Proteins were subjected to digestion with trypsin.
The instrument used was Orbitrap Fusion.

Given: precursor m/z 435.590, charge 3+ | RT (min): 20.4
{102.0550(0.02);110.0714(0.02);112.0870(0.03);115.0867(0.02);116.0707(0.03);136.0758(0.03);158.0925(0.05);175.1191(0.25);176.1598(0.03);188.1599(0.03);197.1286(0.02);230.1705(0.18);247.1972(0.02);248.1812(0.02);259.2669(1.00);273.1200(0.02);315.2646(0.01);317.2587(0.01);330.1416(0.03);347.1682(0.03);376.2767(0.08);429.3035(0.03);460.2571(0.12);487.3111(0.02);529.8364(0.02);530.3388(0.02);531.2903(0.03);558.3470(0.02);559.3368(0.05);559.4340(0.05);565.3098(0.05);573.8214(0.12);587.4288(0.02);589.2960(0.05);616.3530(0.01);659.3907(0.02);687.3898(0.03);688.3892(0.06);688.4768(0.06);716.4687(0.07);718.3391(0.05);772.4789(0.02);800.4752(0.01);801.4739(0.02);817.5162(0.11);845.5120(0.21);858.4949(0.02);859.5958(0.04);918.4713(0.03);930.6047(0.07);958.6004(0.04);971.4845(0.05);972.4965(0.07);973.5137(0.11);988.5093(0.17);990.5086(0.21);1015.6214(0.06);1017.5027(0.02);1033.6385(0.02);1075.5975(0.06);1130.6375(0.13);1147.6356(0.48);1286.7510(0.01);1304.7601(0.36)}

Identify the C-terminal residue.
Arginine (R).

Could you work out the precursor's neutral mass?
1303.748 Da, which is the difference m/z − 1.00728 multiplied by 3.

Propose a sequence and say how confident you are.
[+229.1629]-K[+229.1629]EELGDR
Confidence: 99%

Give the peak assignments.
175.1191: y1
347.1682: y3
460.2571: y4
589.2960: y5
718.3391: y6
587.4288: b1
716.4687: b2
845.5120: b3
958.6004: b4
1015.6214: b5
158.0925: y1-NH3
273.1200: y2-NH3
330.1416: y3-NH3
559.4340: a1
688.4768: a2
817.5162: a3
930.6047: a4
1304.7601: parent
102.0550: imm. E
112.0870: imm. R-NH3
230.1705: cleaved tag

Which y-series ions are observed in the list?
y1, y3, y4, y5 and y6.

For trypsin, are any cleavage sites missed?
Cleavage was missed after K1, for a total of 1.